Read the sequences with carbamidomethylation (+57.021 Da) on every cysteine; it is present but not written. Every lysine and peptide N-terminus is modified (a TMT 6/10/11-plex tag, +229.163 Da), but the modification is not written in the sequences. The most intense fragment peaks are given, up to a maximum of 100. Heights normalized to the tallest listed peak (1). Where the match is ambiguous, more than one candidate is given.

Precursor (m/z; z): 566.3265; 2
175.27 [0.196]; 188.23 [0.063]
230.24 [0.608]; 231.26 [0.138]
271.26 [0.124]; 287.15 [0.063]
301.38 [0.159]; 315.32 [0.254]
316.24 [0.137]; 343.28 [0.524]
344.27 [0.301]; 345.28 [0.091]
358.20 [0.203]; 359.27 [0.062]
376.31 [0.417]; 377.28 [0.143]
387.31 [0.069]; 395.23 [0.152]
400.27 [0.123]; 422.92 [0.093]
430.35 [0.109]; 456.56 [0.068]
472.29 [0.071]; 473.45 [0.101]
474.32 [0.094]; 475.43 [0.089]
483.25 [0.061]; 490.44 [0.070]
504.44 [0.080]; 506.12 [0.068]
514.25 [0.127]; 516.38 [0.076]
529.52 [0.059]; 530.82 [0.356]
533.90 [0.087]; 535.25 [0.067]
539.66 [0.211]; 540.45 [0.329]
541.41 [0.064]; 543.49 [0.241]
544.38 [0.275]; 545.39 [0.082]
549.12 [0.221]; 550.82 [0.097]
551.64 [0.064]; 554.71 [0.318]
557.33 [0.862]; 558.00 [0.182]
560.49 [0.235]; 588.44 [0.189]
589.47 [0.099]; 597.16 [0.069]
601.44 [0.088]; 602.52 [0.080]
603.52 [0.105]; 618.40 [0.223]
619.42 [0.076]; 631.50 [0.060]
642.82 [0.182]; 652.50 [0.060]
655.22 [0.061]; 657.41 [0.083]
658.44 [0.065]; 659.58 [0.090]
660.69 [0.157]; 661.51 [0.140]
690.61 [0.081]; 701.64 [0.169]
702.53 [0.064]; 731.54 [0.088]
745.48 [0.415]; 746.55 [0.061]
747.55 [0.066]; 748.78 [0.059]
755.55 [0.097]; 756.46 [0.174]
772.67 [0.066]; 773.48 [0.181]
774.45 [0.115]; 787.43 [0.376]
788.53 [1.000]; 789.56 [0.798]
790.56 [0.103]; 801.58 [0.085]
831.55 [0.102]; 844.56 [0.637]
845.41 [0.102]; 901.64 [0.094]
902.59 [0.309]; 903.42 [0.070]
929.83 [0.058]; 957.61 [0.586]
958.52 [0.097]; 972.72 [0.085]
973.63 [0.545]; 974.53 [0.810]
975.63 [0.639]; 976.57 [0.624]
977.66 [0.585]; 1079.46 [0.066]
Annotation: [(175.27, "y1 +R"), (387.31, "y3 +VL"), (588.44, "y5 +SN"), (287.15, "b1 +G"), (358.20, "b2 +A"), (544.38, "b3 +W"), (631.50, "b4 +S"), (745.48, "b5 +N"), (844.56, "b6 +V"), (957.61, "b7 +L"), (271.26, "y2-NH3"), (756.46, "y6-H2O"), (516.38, "a3"), (557.33, "p-H2O^2"), (359.27, "b2 isotope"), (545.39, "b3 isotope"), (746.55, "b5 isotope"), (958.52, "b7 isotope")]
Peptide matches:
* GAWSNVLR, 0.85
* GWSVQGLR, 0.10
Molecular formula: C48[13C]4H83N14[15N]O13; Theoretical neutral mass: 1130.6399 Da; Mass error: -1.3 ppm; Order not fixed by the main ion series: none

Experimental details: Sample species: Homo sapiens. Enzyme: trypsin. Fragment spectra were generated by CID and measured on Orbitrap Fusion Lumos. Expect fragment mass errors of up to 0.5 m/z.